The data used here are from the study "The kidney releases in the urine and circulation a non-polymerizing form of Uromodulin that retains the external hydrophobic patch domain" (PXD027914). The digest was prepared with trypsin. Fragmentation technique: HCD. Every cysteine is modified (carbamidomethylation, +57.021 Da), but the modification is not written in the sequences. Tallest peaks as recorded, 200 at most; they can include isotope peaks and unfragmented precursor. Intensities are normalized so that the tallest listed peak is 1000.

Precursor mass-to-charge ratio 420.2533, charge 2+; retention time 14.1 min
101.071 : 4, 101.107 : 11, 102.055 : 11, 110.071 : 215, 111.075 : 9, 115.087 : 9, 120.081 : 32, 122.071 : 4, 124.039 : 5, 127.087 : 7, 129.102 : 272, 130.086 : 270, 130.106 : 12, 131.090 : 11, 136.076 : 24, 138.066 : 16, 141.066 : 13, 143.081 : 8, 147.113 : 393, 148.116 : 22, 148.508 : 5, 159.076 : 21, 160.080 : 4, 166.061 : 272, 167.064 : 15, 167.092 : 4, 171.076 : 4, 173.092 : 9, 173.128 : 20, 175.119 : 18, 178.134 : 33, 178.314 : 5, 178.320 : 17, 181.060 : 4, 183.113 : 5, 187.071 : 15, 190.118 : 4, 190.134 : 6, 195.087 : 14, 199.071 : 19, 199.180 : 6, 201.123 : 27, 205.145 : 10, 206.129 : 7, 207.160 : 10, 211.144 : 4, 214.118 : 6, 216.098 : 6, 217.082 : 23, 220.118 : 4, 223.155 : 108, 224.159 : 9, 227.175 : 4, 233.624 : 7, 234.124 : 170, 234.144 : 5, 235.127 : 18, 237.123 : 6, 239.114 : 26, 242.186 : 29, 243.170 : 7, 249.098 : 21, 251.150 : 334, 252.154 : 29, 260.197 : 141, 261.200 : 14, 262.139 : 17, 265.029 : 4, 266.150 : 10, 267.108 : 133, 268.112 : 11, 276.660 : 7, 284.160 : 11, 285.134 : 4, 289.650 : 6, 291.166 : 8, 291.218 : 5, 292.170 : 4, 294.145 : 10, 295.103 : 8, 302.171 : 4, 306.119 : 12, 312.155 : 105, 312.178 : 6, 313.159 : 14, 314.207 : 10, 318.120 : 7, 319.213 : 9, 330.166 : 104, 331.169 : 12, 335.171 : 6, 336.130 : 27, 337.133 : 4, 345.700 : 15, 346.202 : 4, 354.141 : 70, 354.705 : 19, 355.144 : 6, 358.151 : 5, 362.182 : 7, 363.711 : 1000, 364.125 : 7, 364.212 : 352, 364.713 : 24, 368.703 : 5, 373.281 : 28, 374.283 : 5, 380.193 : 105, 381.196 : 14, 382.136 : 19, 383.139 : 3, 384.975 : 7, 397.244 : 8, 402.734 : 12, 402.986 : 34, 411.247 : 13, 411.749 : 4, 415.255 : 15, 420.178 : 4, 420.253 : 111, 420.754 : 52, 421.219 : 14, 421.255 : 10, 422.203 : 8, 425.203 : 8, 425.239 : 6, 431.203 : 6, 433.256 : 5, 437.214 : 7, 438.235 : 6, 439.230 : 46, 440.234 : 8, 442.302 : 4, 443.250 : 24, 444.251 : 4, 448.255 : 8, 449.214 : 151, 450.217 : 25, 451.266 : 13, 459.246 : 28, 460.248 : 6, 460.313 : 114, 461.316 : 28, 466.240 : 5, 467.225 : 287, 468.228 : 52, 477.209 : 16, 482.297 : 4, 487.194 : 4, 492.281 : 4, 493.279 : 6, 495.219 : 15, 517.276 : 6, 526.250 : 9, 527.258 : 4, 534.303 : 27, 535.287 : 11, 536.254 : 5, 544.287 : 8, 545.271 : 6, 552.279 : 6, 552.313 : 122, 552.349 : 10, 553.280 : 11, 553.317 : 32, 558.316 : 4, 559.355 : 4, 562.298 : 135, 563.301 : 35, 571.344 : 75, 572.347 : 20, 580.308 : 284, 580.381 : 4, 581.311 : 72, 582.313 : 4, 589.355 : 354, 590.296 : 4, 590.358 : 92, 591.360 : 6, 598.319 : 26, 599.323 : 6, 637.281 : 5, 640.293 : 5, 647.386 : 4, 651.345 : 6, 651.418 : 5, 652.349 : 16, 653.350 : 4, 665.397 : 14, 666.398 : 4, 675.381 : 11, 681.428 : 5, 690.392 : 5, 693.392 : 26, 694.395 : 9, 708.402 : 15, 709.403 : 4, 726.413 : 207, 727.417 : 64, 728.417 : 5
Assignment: IHESLLK, 99%
Mods: none; Molecular formula: C38H66N10O11; Share of listed intensity explained: 82%
Peak identities:
- 101.107: immonium K
- 102.055: immonium E
- 110.071: immonium H
- 111.075: immonium H iso1
- 129.102: y1-H2O
- 130.086: y1-NH3
- 130.106: y1-H2O iso1
- 131.090: y1-NH3 iso1
- 147.113: y1
- 148.116: y1 iso1
- 173.128: int SL-CO
- 183.113: int SL-H2O
- 199.071: int ES-H2O
- 199.180: int LL-CO
- 201.123: int SL
- 217.082: int ES
- 223.155: a2
- 224.159: a2 iso1
- 227.175: int LL
- 239.114: int HE-CO
- 242.186: y2-H2O
- 243.170: y2-NH3
- 249.098: int HE-H2O
- 251.150: b2
- 252.154: b2 iso1
- 260.197: y2
- 261.200: y2 iso1
- 267.108: int HE
- 268.112: int HE iso1
- 312.155: int ESL-H2O
- 313.159: int ESL-H2O iso1
- 314.207: int SLL
- 330.166: int ESL
- 331.169: int ESL iso1
- 336.130: int HES-H2O
- 337.133: int HES-H2O iso1
- 354.141: int HES
- 354.705: y6-H2O 2+
- 355.144: int HES iso1
- 362.182: b3-H2O
- 363.711: y6 2+
- 364.212: y6 2+ iso1
- 364.713: y6 2+ iso2
- 373.281: y3
- 374.283: y3 iso1
- 380.193: b3
- 381.196: b3 iso1
- 411.247: p-H2O 2+
- 411.749: p-H2O 2+ iso1
- 420.253: p 2+
- 420.754: p 2+ iso1
- 421.255: p 2+ iso2
- 439.230: a4
- 440.234: a4 iso1
- 442.302: y4-H2O
- 443.250: int ESLL
- 444.251: int ESLL iso1
- 449.214: b4-H2O
- 450.217: b4-H2O iso1
- 460.313: y4
- 461.316: y4 iso1
- 467.225: b4
- 468.228: b4 iso1
- 552.313: a5
- 553.317: a5 iso1
- 562.298: b5-H2O
- 563.301: b5-H2O iso1
- 571.344: y5-H2O
- 572.347: y5-H2O iso1
- 580.308: b5
- 581.311: b5 iso1
- 582.313: b5 iso2
- 589.355: y5
- 590.358: y5 iso1
- 591.360: y5 iso2
- 665.397: a6
- 666.398: a6 iso1
- 675.381: b6-H2O
- 693.392: b6
- 694.395: b6 iso1
- 708.402: y6-H2O
- 709.403: y6-H2O iso1
- 726.413: y6
- 727.417: y6 iso1
- 728.417: y6 iso2